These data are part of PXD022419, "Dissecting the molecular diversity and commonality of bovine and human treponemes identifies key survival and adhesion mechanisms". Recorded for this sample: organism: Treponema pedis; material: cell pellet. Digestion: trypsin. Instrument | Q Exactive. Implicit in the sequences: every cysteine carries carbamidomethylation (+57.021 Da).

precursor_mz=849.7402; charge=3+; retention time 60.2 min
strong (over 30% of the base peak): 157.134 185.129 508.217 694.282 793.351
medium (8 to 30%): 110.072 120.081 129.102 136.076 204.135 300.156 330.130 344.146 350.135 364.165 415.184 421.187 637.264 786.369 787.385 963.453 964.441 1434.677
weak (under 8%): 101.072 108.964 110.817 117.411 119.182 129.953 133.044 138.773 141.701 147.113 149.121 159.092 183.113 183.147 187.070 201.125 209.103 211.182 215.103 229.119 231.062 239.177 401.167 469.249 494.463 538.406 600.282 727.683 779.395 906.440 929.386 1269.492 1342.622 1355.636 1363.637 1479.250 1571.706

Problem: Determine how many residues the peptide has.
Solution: 24 residues in total.

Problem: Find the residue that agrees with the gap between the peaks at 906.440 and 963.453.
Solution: A difference of 57.013 is observed; it matches glycine (G), residue mass 57.021.

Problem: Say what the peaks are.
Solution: y1 +K (147.113); y2 +G (204.135); y3 +C (364.165); y4 +G (421.187); y5 +S (508.217); y6 +E (637.264); y7 +G (694.282); y8 +V (793.351); y9 +L (906.440); y10 +G (963.453); b2 +LD (229.119); y1-H2O (129.102); a2 (201.125); int(EG) (187.070); int(SFD) (350.135); immonium H (110.072); immonium F (120.081); immonium C(cam) (133.044)

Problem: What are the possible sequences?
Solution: LDNISFDLHEGETLGLVGESGCGK (confidence 0.99)

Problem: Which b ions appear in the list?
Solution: b2.

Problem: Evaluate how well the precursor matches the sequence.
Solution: Theoretical m/z = 849.7392, thus error = +1.1 ppm.

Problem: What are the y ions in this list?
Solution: y1, y2, y3, y4, y5, y6, y7, y8, y9 and y10.

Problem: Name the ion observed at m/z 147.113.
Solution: Assignment for m/z 147.113: y1, i.e. the last residue (K), charge 1+.